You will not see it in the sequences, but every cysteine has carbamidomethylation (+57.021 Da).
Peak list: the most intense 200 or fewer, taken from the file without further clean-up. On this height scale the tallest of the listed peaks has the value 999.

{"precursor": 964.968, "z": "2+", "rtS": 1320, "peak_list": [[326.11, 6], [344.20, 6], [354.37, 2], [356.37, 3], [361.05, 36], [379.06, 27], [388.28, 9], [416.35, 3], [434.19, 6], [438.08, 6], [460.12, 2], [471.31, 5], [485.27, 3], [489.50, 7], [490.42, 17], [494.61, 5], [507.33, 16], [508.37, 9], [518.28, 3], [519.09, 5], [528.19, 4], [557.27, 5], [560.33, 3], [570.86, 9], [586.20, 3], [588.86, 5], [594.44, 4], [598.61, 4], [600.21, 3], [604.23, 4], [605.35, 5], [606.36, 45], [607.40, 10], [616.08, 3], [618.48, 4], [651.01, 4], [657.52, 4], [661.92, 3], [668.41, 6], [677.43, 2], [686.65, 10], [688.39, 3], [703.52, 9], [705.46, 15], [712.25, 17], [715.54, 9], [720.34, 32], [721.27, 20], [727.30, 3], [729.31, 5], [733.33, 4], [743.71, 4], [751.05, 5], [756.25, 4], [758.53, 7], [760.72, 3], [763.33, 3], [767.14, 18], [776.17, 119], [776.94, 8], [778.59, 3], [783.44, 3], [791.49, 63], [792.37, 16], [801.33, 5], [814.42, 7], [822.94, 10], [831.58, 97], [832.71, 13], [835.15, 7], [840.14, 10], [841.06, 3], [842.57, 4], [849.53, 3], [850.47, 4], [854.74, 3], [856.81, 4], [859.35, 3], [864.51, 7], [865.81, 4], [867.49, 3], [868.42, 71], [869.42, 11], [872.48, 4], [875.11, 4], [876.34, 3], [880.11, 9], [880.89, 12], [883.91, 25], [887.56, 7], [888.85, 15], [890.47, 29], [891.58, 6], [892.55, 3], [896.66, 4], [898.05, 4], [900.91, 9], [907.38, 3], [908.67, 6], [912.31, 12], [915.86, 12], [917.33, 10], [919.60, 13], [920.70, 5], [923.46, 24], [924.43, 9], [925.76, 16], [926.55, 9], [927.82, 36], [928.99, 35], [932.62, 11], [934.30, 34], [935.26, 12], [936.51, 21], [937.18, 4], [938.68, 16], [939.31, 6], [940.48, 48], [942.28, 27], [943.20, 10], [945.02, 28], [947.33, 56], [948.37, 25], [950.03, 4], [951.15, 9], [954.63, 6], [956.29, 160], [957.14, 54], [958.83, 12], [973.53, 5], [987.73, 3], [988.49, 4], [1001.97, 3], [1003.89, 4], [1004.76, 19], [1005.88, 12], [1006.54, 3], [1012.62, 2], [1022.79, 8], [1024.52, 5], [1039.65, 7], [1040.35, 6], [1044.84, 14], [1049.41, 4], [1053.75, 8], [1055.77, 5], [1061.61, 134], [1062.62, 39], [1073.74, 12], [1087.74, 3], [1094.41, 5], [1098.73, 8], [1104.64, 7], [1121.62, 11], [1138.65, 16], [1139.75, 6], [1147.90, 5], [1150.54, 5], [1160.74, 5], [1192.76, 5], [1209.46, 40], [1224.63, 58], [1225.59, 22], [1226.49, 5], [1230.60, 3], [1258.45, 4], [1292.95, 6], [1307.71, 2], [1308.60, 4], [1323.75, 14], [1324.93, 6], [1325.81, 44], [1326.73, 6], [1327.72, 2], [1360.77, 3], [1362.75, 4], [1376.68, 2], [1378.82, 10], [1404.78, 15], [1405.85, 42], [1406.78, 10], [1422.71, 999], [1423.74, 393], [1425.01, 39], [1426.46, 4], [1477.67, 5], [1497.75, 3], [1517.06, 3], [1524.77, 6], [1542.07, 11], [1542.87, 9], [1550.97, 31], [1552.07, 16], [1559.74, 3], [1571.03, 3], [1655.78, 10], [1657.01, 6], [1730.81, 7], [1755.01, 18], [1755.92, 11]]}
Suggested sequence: YSQKPTYGNVANSMNVR [near certain]
Bonds covered: 9 of 16
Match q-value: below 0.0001
From protein: Proline betaine:corrinoid methyltransferase (mtpB, P0DX09)
Organism: Eubacterium limosum
Observed mass: 1927.921 Da
Order not fixed by the main ion series: Y1-Q3, G8-N9, S13-R17
Matched peaks: 606.36 (y5) | 720.34 (y6) | 791.49 (y7) | 890.47 (y8) | 1061.61 (y10) | 1224.63 (y11) | 1325.81 (y12) | 1422.71 (y13) | 776.17 (y14++) | 379.06 (b3) | 868.42 (b7) | 361.05 (b3-H2O) | 956.29 (parent-H2O++) | 607.40 (y5 M+1) | 721.27 (y6 M+1) | 792.37 (y7 M+1) | 869.42 (b7 M+1) | 891.58 (y8 M+1) | 1062.62 (y10 M+1) | 1225.59 (y11 M+1) | 1326.73 (y12 M+1) | 1423.74 (y13 M+1)

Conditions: Species of origin: Eubacterium limosum. Conditions of this sample: strain: ATCC 8486; material: cells; medium: defined medium with 50 mM proline betaine; treatment: growth substrate proline betaine. The proteins underwent trypsin digestion. Instrument: Orbitrap Fusion. Fragment masses are of low resolution, good to about 0.5 m/z.